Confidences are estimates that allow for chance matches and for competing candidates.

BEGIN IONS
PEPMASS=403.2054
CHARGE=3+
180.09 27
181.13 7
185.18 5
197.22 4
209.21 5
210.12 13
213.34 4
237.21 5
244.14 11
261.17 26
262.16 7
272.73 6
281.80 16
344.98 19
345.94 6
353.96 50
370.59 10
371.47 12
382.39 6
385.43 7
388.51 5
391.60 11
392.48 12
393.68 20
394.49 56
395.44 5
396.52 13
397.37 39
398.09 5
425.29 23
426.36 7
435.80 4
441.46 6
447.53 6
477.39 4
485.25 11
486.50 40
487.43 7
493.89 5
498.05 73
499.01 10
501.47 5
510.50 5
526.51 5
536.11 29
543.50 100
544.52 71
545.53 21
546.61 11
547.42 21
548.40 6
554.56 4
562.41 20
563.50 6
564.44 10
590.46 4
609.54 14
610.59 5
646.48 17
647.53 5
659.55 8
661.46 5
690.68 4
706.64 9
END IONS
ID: HVYFVHSYR, near certain, 99%
Mods: none
Calculated mass: 1206.5934 Da
Bond coverage: 5 of 8
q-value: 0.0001
Precursor neutral mass: 1206.594 Da
Stretches of unproven order: Y3-F4, S7-R9
Fragment assignments: 486.50: y7²⁺, 397.37: precursor-H2O³⁺, 536.11: y8²⁺, 425.29: y3, 547.42: b4, 562.41: y4, 646.48: b5, 281.80: y4²⁺, 392.48: b6²⁺, 426.36: y3 13C, 548.40: b4 13C, 563.50: y4 13C, 661.46: y5, 647.53: b5 13C, 237.21: b2, 209.21: a2

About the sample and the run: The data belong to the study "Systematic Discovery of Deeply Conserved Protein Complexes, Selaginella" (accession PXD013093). Source species: Selaginella moellendorffii. The proteins had been digested by trypsin. Instrument of acquisition: Orbitrap Fusion Lumos. Expect fragment mass errors of up to 0.5 m/z.